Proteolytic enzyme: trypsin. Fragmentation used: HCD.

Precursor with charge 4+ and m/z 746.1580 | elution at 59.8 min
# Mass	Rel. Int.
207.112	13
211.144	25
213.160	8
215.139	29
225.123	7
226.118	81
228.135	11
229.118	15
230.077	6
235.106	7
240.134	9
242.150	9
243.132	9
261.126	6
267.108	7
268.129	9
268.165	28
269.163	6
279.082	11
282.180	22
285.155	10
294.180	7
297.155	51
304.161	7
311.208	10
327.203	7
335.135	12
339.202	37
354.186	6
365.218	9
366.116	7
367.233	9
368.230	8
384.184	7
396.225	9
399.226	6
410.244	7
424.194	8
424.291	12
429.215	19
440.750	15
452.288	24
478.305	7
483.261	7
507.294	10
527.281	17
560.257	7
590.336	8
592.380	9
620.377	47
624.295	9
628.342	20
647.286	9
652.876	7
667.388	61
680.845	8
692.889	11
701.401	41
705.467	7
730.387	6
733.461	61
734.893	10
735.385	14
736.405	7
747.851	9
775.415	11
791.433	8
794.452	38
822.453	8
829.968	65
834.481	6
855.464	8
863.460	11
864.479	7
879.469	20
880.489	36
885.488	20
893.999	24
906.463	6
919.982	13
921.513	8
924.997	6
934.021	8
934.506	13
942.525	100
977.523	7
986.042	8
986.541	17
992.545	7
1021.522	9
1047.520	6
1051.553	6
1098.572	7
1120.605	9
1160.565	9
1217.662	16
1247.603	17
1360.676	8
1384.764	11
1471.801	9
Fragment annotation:
304.161  y2
667.388  y5
879.469  y7
652.876  y11++
701.401  y12++
794.452  y14++
829.968  y15++
893.999  y16++
942.525  y17++
986.042  y18++
1051.553  y19++
211.144  b2
452.288  b5
620.377  b7
733.461  b8
880.489  b9
1098.572  b11
424.194  y3-NH3
1384.764  y12-NH3
692.889  y12-NH3++
1471.801  y13-NH3
736.405  y13-NH3++
885.488  y16-NH3++
934.021  y17-NH3++
977.523  y18-NH3++
424.291  a5
592.380  a7
705.467  a8
213.160  int(LV)
226.118  int(PQ)
229.118  int(DL)
240.134  int(APA)
242.150  int(LGA)
261.126  int(LM[Oxidation])
267.108  int(HE)
268.165  int(PLG)
279.082  int(M[Oxidation]M)
282.180  int(PAL)
297.155  int(PQA)
339.202  int(PLGA)
366.116  int(M[Oxidation]MS)
367.233  int(PGLV)
396.225  int(PQAV)
429.215  int(PALM[Oxidation])
507.294  int(PLGAPA)
560.257  int(PALM[Oxidation]M)
647.286  int(PALM[Oxidation]MS)
986.541  y18++ iso1
Proposed peptide: LPLGAPALM[Oxidation]MSPQAVSPGLVRPDLLHER
Match confidence: 0.95
Modifications: oxidation on M9
Error: +1.3 ppm
Observed mass: 2980.603 Da